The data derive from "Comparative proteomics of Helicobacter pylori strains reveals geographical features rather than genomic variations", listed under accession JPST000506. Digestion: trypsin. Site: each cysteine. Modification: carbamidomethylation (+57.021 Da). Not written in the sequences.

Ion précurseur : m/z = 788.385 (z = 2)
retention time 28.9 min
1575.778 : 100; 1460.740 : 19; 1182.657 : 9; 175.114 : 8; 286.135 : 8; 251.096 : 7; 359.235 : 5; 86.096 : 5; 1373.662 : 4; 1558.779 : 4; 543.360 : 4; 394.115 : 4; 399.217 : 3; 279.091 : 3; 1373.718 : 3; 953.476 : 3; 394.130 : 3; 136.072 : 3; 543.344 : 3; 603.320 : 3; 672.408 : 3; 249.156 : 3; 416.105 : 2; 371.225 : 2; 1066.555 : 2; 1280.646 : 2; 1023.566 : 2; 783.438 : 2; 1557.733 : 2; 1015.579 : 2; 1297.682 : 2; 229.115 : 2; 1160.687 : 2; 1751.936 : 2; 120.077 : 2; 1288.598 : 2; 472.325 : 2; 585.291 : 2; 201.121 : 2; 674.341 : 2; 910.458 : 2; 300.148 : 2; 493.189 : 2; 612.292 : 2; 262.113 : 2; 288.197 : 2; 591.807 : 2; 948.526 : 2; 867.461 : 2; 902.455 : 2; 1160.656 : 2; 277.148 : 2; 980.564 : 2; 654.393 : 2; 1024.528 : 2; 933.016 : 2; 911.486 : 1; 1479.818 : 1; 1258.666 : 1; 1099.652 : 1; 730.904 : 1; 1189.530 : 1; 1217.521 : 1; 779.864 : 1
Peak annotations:
86.096 imm(L/I)
359.235 y3
416.105 b3
472.325 y4
543.360 y5
654.393 y6-18
672.408 y6
779.864 parent-17^2
783.438 y7-18
948.526 y8
1160.656 y10
1217.521 b10
1280.646 y11-17
1297.682 y11
1460.740 y12
Best match: DYDVLFEEAIALR, carrying a sodium ion in place of a proton (+21.982 Da) at an undetermined site (confidence 0.90)
Source protein: Alkyl hydroperoxide reductase C (ahpC, P21762)
Residues: 112-124